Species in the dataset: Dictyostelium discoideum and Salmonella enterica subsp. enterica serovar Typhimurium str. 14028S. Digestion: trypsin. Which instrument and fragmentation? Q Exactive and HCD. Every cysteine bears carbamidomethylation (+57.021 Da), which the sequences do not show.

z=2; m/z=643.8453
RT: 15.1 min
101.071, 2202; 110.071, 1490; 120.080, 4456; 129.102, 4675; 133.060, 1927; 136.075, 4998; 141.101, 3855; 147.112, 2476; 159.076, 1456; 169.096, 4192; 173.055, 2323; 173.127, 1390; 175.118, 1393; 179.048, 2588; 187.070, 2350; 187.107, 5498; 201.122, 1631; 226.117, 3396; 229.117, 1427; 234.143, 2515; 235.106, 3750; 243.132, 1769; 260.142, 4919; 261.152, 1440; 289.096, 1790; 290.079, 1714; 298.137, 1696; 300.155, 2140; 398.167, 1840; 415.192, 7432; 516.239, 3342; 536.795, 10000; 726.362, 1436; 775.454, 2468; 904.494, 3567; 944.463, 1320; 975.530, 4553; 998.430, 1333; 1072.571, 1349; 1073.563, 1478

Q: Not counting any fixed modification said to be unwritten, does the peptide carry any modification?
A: No, there is none to report.

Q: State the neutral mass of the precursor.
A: 1285.676 Da = 2 × (m/z − 1.00728).

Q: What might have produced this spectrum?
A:
1. DVPAESIDLISK (confidence 99%)

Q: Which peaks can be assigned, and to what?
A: y10(2+) 536.795 | a2 187.107 | y1-H2O 129.102 | y9 975.530 | y8 904.494 | y2 234.143 | y1 147.112 | y7 775.454 | internal PAE 298.137

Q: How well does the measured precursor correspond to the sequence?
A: Theoretical m/z = 643.8456, thus error = -0.4 ppm.